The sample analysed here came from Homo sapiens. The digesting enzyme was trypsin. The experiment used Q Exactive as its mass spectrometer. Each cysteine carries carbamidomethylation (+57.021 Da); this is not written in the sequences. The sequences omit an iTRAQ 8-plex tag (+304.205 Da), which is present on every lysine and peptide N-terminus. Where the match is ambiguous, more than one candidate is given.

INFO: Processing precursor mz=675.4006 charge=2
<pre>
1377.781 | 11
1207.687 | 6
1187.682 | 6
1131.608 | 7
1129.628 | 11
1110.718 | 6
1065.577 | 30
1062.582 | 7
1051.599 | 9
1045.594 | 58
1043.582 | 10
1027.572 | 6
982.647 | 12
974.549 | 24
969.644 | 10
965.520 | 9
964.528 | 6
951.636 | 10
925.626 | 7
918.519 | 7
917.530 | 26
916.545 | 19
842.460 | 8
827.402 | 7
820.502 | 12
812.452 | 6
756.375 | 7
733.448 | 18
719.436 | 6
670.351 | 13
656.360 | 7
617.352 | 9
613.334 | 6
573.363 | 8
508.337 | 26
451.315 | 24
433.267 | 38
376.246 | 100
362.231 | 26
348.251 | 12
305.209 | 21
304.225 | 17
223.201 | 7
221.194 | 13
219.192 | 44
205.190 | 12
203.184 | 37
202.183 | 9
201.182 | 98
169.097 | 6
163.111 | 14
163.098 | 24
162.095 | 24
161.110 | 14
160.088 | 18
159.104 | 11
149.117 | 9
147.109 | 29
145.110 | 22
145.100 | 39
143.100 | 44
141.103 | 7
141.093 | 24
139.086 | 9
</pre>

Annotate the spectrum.
y1 +K = 451.315, y2 +G = 508.337, y5 +GPA = 733.448, y7 +PS = 917.530, y8 +G = 974.549, b1 +A = 376.246, b2 +G = 433.267, b4 +PS = 617.352, b7 +GPA = 842.460, b5-18 = 656.360, a1 = 348.251, intact tag = 305.209

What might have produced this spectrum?
#1 AGPSGPAGK (confident, 98%)

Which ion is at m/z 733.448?
The peak at m/z 733.448 comes from y5, that is, the last 5 residues (GPAGK), charge 1+.